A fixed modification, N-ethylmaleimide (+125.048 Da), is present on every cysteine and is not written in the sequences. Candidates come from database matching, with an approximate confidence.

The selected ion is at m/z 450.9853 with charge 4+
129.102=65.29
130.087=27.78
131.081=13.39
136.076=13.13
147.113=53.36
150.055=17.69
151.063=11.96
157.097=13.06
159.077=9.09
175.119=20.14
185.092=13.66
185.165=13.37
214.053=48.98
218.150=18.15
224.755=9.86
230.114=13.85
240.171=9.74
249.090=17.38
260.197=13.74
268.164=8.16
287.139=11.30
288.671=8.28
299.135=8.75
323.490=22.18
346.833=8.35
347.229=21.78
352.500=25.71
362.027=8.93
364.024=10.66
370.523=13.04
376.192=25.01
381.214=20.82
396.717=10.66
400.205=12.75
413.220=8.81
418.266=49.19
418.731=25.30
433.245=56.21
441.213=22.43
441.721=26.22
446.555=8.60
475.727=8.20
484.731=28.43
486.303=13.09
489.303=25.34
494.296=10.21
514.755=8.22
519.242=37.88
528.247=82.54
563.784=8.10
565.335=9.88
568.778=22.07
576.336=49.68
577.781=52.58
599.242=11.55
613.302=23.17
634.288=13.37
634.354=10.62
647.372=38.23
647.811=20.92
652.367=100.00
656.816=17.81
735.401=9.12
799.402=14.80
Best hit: TKRQDSHDSVASAASLK (prob. 0.99)
Modifications: none | Calculated mass: 1799.9126 Da | Backbone bonds with an ion: 9 of 16 | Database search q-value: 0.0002 | Neutral mass: 1799.912 Da
Ions assigned: b9++ at 528.25, y1-H2O at 129.10, y1 at 147.11, b10++ at 577.78, y6 at 576.34, y4 at 418.27, y7 at 647.37, b9-H2O++ at 519.24, b8++ at 484.73, y1-NH3 at 130.09, b9+++ at 352.50, y5 at 489.30, b11++ at 613.30, b8+++ at 323.49, b10-H2O++ at 568.78, y3 at 347.23, b12-H2O++ at 647.81, b12++ at 656.82, internal-ASA at 230.11, y2 at 260.20, internal-AS-CO at 131.08, internal-AS at 159.08, y6++ at 288.67, b8-H2O++ at 475.73

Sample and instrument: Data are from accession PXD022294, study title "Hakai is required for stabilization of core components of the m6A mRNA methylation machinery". The specimen is from Drosophila melanogaster. Experimental condition: strain: S2R+; material: cells; genotype: control knockdown (lacZ dsRNA). Enzyme: trypsin. Spectra from Q Exactive Plus, fragmentation method HCD.